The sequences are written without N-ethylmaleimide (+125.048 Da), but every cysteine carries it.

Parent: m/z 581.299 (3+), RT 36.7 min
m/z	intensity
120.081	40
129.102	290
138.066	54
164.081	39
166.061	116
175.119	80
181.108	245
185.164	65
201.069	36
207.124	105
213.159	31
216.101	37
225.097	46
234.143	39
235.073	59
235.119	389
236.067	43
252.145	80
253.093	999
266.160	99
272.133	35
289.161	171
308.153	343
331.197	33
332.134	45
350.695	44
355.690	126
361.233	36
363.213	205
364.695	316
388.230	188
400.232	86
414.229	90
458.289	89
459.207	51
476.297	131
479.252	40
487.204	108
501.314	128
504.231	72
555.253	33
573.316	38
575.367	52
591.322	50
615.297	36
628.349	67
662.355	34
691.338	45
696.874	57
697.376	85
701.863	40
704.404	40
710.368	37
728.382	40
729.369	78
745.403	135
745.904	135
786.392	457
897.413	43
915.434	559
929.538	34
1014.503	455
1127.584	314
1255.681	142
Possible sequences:
1. HDPHKLVEGCLVGGR (secure, 99%)
Modifications: only the fixed ones
Molecular formula: C75H120N24O22S
Intensity explained: 78%
Bond coverage: 12 of 14
Species: Rattus norvegicus
Order not shown by the fragments: H1-D2
Annotation:
y1	175.119
internal LV-CO	185.164
internal PH-CO	207.124
internal LV	213.159
a2	225.097
internal PH	235.119
b2	253.093
internal HK	266.160
y3-NH3	272.133
y3	289.161
b5(2+)	308.153
b3-H2O	332.134
b6-H2O(2+)	355.690
internal PHK	363.213
b6(2+)	364.695
y4	388.230
b7(2+)	414.229
a4	459.207
internal PHKL	476.297
b4	487.204
y5	501.314
internal PHKLV	575.367
b5	615.297
y11(2+)	628.349
y12(2+)	696.874
y12(2+) 13C	697.376
internal PHKLVE	704.404
b6-H2O	710.368
b6	728.382
y6	729.369
y13(2+)	745.403
y13(2+) 13C	745.904
y7	786.392
y8	915.434
y9	1014.503
y10	1127.584
y11	1255.681

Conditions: The sample is from Rattus norvegicus. Sample conditions: material: cardiac mitochondria; treatment: ex vivo ischemia-reperfusion; medium: hyperglycemic Krebs-Henseleit buffer. Enzyme: trypsin. Which instrument? Q Exactive HF.